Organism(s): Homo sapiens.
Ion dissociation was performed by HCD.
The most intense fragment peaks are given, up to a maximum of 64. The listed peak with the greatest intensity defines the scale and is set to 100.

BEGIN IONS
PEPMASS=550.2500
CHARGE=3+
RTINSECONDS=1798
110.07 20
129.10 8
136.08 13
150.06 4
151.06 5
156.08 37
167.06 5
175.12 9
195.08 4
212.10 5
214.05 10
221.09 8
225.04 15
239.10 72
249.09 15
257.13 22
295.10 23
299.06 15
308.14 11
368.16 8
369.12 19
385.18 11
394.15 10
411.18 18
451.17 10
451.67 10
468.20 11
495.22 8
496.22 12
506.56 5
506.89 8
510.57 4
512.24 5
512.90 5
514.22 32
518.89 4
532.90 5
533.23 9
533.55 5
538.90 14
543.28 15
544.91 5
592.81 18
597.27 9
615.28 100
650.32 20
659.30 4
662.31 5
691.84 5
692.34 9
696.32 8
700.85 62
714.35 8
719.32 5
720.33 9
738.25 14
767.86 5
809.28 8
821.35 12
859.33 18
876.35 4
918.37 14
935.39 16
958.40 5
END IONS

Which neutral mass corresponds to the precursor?
(m/z − 1.00728) × 3 = 1647.728 Da.

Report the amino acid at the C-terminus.
The residue is histidine (H).

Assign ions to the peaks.
mz,ion
156.08,y1
257.13,y2
385.18,y3
514.22,y4
615.28,y5
308.14,y5++
714.35,y6
719.32,y12++
212.10,b2
821.35,b7
411.18,b7++
935.39,b8
468.20,b8++
368.16,y3-NH3
496.22,y4-H2O
597.27,y5-H2O
195.08,b2-NH3
918.37,b8-NH3
495.22,int(DLHE)
110.07,imm. H

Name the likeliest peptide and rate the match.
NPDLHEDNVTEQTH 0.99

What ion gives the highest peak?
m/z 615.28 is assigned as y5, that is, the last 5 residues (TEQTH), charge 1+.

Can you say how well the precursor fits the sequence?
Computed m/z 550.2448, giving +9.5 ppm error.